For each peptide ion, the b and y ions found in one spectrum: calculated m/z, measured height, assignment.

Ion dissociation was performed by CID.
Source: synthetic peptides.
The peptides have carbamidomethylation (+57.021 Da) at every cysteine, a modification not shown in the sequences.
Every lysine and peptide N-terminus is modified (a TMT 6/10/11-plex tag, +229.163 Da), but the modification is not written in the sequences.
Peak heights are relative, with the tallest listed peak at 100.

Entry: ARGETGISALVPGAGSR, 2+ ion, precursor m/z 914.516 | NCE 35
{301.207, 4.9} b1
{319.172, 1.6} y3
{414.240, 3.3} y9^2+
{447.231, 4.9} y5
{457.308, 18.0} b2
{457.756, 4.9} y10^2+
{501.283, 6.6} b8^2+
{514.330, 4.9} b3
{536.801, 16.4} b9^2+
{542.809, 1.6} y12^2+
{544.284, 54.1} y6
{593.343, 19.7} b10^2+
{642.877, 18.0} b11^2+
{643.372, 50.8} b4
{686.365, 3.3} y15^2+
{691.404, 4.9} b12^2+
{719.914, 1.6} b13^2+
{744.420, 8.2} b5
{755.433, 9.8} b14^2+
{756.436, 16.4} y8
{764.416, 14.8} y16^2+
{783.944, 16.4} b15^2+
{801.442, 6.6} b6
{827.473, 34.4} y9
{1001.558, 3.3} b8
{1027.589, 6.6} y11
{1072.595, 8.2} b9
{1084.611, 16.4} y12
{1185.679, 62.3} b10
{1284.747, 100.0} b11
{1314.701, 6.6} y14
{1371.723, 37.7} y15
{1381.800, 3.3} b12
{1438.822, 1.6} b13
{1509.859, 3.3} b14
{1527.824, 1.6} y16
{1566.880, 1.6} b15
{1653.912, 16.4} b16

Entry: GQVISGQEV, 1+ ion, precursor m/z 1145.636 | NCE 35
{415.250, 61.1} b2
{514.319, 90.3} b3
{519.241, 1.4} y5
{627.403, 100.0} b4
{632.325, 1.4} y6
{714.435, 48.6} b5
{771.456, 25.0} b6
{899.515, 54.2} b7
{1028.557, 36.1} b8

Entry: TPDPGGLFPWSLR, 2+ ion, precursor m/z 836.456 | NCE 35
{331.218, 17.0} b1
{543.298, 84.0} b3
{565.311, 1.0} y10^2+
{658.367, 7.0} y5
{754.393, 2.0} b6
{805.436, 5.0} y6
{867.477, 4.0} b7
{918.520, 1.0} y7
{975.541, 2.0} y8
{1014.546, 10.0} b8
{1032.562, 2.0} y9
{1111.599, 3.0} b9
{1129.615, 100.0} y10
{1297.678, 1.0} b10
{1341.695, 19.0} y12
{1497.794, 2.0} b12

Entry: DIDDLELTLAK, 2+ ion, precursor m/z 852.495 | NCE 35
{345.197, 18.0} b1
{376.276, 29.0} y1
{447.313, 22.0} y2
{458.281, 9.0} b2
{560.397, 20.0} y3
{573.308, 59.0} b3
{661.445, 29.0} y4
{688.335, 100.0} b4
{774.529, 38.0} y5
{801.419, 19.0} b5
{903.571, 21.0} y6
{930.462, 39.0} b6
{1016.655, 69.0} y7
{1043.546, 23.0} b7
{1131.682, 46.0} y8
{1144.594, 12.0} b8
{1246.709, 13.0} y9
{1257.678, 7.0} b9
{1328.715, 18.0} b10
{1359.793, 9.0} y10

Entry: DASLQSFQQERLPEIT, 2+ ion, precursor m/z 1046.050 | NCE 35
{345.197, 15.0} b1
{416.234, 8.0} b2
{459.245, 4.0} y4
{503.266, 14.0} b3
{572.329, 2.0} y5
{616.350, 13.0} b4
{728.430, 19.0} y6
{738.378, 2.0} y12^2+
{744.409, 24.0} b5
{760.389, 48.0} b11^2+
{794.920, 1.0} y13^2+
{816.931, 21.0} b12^2+
{831.441, 12.0} b6
{857.473, 7.0} y7
{865.457, 4.0} b13^2+
{873.955, 4.0} y15^2+
{929.978, 100.0} b14^2+
{978.509, 17.0} b7
{985.531, 9.0} y8
{986.521, 95.0} b15^2+
{1106.568, 15.0} b8
{1113.590, 8.0} y9
{1234.627, 9.0} b9
{1260.658, 11.0} y10
{1347.690, 25.0} y11
{1363.669, 17.0} b10
{1475.749, 11.0} y12
{1519.770, 5.0} b11
{1588.833, 7.0} y13
{1632.854, 9.0} b12
{1675.865, 8.0} y14
{1729.907, 2.0} b13
{1746.902, 18.0} y15